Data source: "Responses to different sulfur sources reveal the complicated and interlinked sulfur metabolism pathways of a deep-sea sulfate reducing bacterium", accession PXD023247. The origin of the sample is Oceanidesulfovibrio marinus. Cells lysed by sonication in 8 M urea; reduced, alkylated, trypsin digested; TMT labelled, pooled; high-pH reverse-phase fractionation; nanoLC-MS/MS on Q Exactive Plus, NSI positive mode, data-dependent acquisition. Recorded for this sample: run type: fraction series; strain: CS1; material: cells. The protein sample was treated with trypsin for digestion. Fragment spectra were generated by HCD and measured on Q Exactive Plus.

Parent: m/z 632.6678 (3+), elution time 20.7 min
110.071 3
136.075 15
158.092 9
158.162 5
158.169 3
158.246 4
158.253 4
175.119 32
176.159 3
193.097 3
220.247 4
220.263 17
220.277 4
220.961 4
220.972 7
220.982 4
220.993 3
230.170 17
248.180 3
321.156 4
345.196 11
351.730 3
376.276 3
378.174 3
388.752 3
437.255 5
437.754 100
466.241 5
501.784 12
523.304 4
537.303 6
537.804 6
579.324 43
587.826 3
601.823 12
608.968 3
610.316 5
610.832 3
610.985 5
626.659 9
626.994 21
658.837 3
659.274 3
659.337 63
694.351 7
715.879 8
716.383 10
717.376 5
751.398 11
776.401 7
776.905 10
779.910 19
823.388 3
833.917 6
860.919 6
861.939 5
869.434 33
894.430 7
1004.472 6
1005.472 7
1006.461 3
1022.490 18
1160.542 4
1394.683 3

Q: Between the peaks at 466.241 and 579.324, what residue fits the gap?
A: A residue mass of 113.084, that of leucine or isoleucine (L/I), matches the observed gap of 113.083.

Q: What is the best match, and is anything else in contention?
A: (+229.16)-DK(+229.16)GDQAEDLAGYR (0.99)

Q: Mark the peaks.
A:
175.119,y1 +R
466.241,y4 +AGY
579.324,y5 +L
694.351,y6 +D
823.388,y7 +E
894.430,y8 +A
1022.490,y9 +Q
776.401,y12^2+ +K(+229.16)GD
345.196,b1 +(+229.16)-D
351.730,b2^2+ +K(+229.16)
437.754,b4^2+ +GD
501.784,b5^2+ +Q
537.303,b6^2+ +A
601.823,b7^2+ +E
659.337,b8^2+ +D
715.879,b9^2+ +L
751.398,b10^2+ +A
779.910,b11^2+ +G
158.092,y1-17
321.156,y2-17
378.174,y3-17
1004.472,y9-18
626.659,p-18^3+
626.994,p-17^3+
136.075,immonium Y
230.170,whole tag
537.804,b6^2+ M+1
716.383,b9^2+ M+1
776.905,y12^2+ M+1
1005.472,y9-18 M+1

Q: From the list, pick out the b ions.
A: b1, b2, b4, b5, b6, b7, b8, b9, b10 and b11.

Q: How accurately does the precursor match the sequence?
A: Against the calculated m/z of 632.6670, the error is +1.3 ppm.

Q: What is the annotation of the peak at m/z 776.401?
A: Peak m/z 776.401 -> y12^2+: the last 12 residues (KGDQAEDLAGYR), charge 2+.

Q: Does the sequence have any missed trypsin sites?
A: 1 in total, after K2.